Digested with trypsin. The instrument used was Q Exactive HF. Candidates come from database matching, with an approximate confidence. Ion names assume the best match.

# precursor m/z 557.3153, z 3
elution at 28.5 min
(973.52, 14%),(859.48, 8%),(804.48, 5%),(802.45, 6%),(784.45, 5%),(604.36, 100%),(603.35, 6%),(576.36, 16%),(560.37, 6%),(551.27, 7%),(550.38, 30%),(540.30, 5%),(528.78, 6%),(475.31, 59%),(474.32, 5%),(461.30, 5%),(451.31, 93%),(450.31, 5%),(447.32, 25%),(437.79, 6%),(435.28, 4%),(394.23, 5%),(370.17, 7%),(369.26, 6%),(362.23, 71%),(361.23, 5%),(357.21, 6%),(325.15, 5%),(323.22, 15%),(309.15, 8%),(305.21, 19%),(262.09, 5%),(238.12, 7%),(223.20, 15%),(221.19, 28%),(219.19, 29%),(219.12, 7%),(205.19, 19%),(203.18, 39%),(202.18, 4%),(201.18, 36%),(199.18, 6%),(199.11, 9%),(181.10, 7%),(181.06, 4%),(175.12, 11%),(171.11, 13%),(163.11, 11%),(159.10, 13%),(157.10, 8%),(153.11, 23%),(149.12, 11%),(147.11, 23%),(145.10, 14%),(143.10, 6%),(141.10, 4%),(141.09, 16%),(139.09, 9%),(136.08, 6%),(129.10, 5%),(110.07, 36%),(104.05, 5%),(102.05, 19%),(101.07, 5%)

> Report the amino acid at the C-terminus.
Lysine, K.

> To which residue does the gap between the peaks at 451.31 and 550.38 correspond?
Observed 99.07, residue mass 99.07, matched to valine (V).

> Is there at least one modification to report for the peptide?
Yes, it carries an iTRAQ 8-plex tag on the N-terminus, oxidation on M8 and an iTRAQ 8-plex tag on K10.

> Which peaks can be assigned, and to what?
y(1) +K(itraq8) (451.31), y(2) +V (550.38), b(1) +(itraq8)-G (362.23), b(2) +I (475.31), b(3) +E (604.36), b(5) +PT (802.45), b(6) +G (859.48), b(7) +N (973.52), y(5)-CH4SO (804.48), b(5)-H2O (784.45), a(2) (447.32), a(3) (576.36), int. PT-CO (171.11), int. PT-H2O (181.10), int. PT (199.11), imm E (102.05), imm M (104.05), intact tag (305.21)

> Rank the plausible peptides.
(itraq8)-GIEPTGNM(ox)VK(itraq8)
Conf.: near certain, 99%

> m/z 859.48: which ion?
The peak at m/z 859.48 is the ion b(6), which here means the first 6 residues (GIEPTG), charge 1+.

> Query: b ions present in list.
b1, b2, b3, b5, b6 and b7.

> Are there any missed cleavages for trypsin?
None were missed.

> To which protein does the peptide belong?
Filamin A (FLNA, A0A452E7C9), residues 290 to 299 (shared; other genes: 9).